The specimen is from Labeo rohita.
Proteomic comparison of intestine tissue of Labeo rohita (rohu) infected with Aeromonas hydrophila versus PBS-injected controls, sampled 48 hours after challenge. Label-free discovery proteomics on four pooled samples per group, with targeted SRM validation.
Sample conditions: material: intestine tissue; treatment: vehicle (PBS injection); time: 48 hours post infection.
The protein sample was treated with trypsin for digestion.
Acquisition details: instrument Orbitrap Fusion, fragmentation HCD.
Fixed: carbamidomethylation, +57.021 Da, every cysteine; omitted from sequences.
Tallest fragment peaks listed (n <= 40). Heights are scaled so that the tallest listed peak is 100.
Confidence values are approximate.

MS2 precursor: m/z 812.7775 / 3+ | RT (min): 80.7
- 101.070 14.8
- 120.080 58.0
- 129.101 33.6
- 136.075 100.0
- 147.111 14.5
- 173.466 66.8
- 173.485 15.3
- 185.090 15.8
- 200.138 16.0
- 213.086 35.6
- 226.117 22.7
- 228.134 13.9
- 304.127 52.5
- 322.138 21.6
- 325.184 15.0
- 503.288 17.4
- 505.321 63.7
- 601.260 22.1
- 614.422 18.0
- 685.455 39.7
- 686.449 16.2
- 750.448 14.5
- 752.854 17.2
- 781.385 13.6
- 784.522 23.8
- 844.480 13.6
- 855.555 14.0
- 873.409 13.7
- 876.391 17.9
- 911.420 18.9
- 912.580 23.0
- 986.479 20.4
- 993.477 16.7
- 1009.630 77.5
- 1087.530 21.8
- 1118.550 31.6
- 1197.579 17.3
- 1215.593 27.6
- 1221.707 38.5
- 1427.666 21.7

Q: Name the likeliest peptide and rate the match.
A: ASYIATEHLTQPDPGAVAVAAILK
Assignment confidence: firm, 99%
Other contenders: none

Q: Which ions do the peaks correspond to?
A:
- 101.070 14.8 Imm-Q
- 120.080 58.0 n/a
- 129.101 33.6 y1-H2O
- 136.075 100.0 Imm-Y
- 147.111 14.5 y1
- 173.466 66.8 n/a
- 173.485 15.3 n/a
- 185.090 15.8 int. PD-CO
- 200.138 16.0 n/a
- 213.086 35.6 int. PD
- 226.117 22.7 int. QP
- 228.134 13.9 int. GAV
- 304.127 52.5 b3-H2O
- 322.138 21.6 b3
- 325.184 15.0 int. PGAV
- 503.288 17.4 n/a
- 505.321 63.7 y11(2+)
- 601.260 22.1 n/a
- 614.422 18.0 y6
- 685.455 39.7 y7
- 686.449 16.2 n/a
- 750.448 14.5 n/a
- 752.854 17.2 n/a
- 781.385 13.6 n/a
- 784.522 23.8 y8
- 844.480 13.6 n/a
- 855.555 14.0 y9
- 873.409 13.7 b8
- 876.391 17.9 n/a
- 911.420 18.9 n/a
- 912.580 23.0 y10
- 986.479 20.4 b9
- 993.477 16.7 n/a
- 1009.630 77.5 y11
- 1087.530 21.8 b10
- 1118.550 31.6 n/a
- 1197.579 17.3 b11-H2O
- 1215.593 27.6 b11
- 1221.707 38.5 y13
- 1427.666 21.7 b13

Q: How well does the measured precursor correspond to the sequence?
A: The theoretical value, m/z 812.7760, yields a relative error of +1.9 ppm.

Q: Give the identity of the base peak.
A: Assignment for m/z 136.075: Imm-Y, i.e. the immonium ion of tyrosine.

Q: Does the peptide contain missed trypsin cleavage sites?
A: Zero missed sites.